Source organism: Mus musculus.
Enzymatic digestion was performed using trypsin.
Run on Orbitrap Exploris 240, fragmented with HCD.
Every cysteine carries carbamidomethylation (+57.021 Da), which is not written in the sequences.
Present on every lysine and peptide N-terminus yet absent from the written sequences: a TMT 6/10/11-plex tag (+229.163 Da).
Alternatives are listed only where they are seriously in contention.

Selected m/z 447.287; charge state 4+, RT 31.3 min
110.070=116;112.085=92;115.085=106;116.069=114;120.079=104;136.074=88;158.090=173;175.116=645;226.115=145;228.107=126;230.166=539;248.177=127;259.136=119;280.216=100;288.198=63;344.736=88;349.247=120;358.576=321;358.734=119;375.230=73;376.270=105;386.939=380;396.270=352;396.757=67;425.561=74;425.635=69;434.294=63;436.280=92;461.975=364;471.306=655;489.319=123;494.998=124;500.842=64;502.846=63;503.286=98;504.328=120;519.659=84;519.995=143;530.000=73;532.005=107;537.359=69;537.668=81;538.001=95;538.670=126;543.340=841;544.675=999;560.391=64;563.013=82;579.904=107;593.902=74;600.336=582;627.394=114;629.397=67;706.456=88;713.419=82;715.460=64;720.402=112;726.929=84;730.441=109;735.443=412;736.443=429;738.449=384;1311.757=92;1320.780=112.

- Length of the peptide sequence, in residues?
  9 residues in total.

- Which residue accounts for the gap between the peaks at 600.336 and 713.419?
  The distance between the peaks is 113.083, which fits the residue mass of leucine or isoleucine (L/I), 113.084.

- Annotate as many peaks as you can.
  y1 +R = 175.116, y3 +VT = 375.230, y4 +Q = 503.286, y5 +P = 600.336, y6 +L = 713.419, b2++ +KE = 358.734, b3++ +K = 537.359, b3+++ = 358.576, b4++ +L = 593.902, b4+++ = 396.270, b6++ +PQ = 706.456, b6+++ = 471.306, b7+++ +V = 504.328, y1-NH3 = 158.090, y2-NH3 = 259.136, imm R-NH3 = 112.085, intact tag = 230.166

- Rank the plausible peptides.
  KEKLPQVTR
P(correct): 0.99
Alternative assignments: none found

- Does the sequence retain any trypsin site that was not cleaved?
  2, on the C-terminal side of K1 and K3.

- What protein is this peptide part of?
  Actin-like protein 6A (Actl6a, Q9Z2N8), residues 240 to 248.

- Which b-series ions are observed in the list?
  b2, b3, b4, b6 and b7.

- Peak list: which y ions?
  y1, y3, y4, y5 and y6.